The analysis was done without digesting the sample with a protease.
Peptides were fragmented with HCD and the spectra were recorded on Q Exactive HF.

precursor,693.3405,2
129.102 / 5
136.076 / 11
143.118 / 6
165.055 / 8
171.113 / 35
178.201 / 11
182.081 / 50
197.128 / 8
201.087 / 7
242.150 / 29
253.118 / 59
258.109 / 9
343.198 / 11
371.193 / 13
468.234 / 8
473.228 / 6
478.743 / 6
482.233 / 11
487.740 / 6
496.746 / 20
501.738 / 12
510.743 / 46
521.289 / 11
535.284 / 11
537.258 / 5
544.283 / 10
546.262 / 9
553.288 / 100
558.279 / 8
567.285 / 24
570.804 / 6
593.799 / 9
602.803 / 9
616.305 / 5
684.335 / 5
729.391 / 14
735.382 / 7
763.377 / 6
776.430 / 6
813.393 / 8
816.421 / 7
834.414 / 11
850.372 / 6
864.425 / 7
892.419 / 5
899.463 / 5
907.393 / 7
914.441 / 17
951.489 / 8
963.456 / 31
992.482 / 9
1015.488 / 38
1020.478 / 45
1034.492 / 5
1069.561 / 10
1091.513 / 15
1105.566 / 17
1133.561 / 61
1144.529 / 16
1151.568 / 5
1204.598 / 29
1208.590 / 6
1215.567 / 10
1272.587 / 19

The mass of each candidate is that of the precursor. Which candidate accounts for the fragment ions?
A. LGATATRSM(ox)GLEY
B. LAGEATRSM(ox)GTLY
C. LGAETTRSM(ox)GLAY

LGAETTRSM(ox)GLAY, labeled C. The b and y ions that match come to 9 for A, 10 for B and 21 for C.

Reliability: very strong
Fragment matches:
1133.561  b11
253.118  y2
182.081  y1
510.743  b10^2
1020.478  b10
1015.488  y9
171.113  b2
963.456  b9
1204.598  b12
242.150  b3
567.285  b11^2
1272.587  y12
914.441  y8
1105.566  a11
1144.529  y10
729.391  b7
371.193  b4
501.738  b10-H2O^2
343.198  a4
136.076  imm. Y
482.233  b9^2
1069.561  b11-CH4SO
1215.567  y11
602.803  b12^2
593.799  b12-H2O^2
258.109  GAE internal
992.482  a10
951.489  y9-CH4SO
558.279  b11-H2O^2
813.393  y7
201.087  AE internal
816.421  b8
473.228  b9-H2O^2
1208.590  y12-CH4SO
143.118  a2
684.335  parent-H2O^2
899.463  b9-CH4SO
1151.568  y11-CH4SO